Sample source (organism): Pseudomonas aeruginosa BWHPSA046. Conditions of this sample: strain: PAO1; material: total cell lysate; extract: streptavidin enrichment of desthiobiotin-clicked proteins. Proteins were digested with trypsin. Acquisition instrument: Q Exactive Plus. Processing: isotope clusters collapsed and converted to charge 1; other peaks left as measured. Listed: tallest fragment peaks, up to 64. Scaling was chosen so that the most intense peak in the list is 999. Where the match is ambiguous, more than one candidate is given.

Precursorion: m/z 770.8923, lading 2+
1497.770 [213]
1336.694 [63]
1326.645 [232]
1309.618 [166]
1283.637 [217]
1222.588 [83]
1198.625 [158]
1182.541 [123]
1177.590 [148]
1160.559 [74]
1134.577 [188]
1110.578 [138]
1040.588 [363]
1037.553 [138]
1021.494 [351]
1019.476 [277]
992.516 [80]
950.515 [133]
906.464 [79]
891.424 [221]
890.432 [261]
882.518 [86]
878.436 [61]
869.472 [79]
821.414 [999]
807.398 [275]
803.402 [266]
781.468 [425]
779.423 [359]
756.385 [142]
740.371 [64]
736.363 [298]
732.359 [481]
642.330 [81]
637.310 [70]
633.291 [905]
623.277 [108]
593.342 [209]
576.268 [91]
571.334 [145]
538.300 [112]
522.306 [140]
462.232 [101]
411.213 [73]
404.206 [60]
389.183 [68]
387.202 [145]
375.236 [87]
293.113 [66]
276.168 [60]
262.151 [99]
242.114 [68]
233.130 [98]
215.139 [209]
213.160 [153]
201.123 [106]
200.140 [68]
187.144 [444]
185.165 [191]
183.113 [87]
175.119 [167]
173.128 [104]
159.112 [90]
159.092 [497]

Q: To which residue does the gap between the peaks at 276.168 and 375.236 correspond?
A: Measured gap 99.068 versus residue mass 99.068: a match to valine (V).

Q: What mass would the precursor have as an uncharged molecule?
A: Taking the proton mass 1.00728 off the m/z and then multiplying by 2 gives 1539.770 Da.

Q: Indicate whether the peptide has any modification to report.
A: Yes. The peptide carries the following: carbamylation on K7.

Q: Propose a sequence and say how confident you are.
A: TLSSDSK(carb)WAFVTR, probability 90%

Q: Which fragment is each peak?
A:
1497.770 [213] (unknown)
1336.694 [63] (unknown)
1326.645 [232] (y11)
1309.618 [166] (y11-NH3)
1283.637 [217] (unknown)
1222.588 [83] (y10-NH3)
1198.625 [158] (unknown)
1182.541 [123] (unknown)
1177.590 [148] (unknown)
1160.559 [74] (unknown)
1134.577 [188] (y9-H2O)
1110.578 [138] (unknown)
1040.588 [363] (unknown)
1037.553 [138] (y8)
1021.494 [351] (unknown)
1019.476 [277] (b9)
992.516 [80] (unknown)
950.515 [133] (y7)
906.464 [79] (unknown)
891.424 [221] (unknown)
890.432 [261] (unknown)
882.518 [86] (unknown)
878.436 [61] (unknown)
869.472 [79] (unknown)
821.414 [999] (unknown)
807.398 [275] (unknown)
803.402 [266] (unknown)
781.468 [425] (unknown)
779.423 [359] (y6)
756.385 [142] (unknown)
740.371 [64] (unknown)
736.363 [298] (unknown)
732.359 [481] (unknown)
642.330 [81] (unknown)
637.310 [70] (unknown)
633.291 [905] (unknown)
623.277 [108] (unknown)
593.342 [209] (y5)
576.268 [91] (unknown)
571.334 [145] (unknown)
538.300 [112] (unknown)
522.306 [140] (y4)
462.232 [101] (unknown)
411.213 [73] (unknown)
404.206 [60] (unknown)
389.183 [68] (unknown)
387.202 [145] (unknown)
375.236 [87] (y3)
293.113 [66] (unknown)
276.168 [60] (y2)
262.151 [99] (unknown)
242.114 [68] (unknown)
233.130 [98] (unknown)
215.139 [209] (b2)
213.160 [153] (unknown)
201.123 [106] (unknown)
200.140 [68] (unknown)
187.144 [444] (a2)
185.165 [191] (unknown)
183.113 [87] (unknown)
175.119 [167] (y1)
173.128 [104] (unknown)
159.112 [90] (unknown)
159.092 [497] (imm W)

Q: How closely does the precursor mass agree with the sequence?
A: The expected m/z is 770.8914, making the error +1.2 ppm.

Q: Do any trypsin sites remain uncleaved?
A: Zero missed sites.

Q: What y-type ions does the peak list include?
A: y1, y2, y3, y4, y5, y6, y7, y8 and y11.

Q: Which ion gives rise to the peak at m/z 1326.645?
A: m/z 1326.645 is identified as y11, representing the last 11 residues (SSDSKWAFVTR), charge 1+.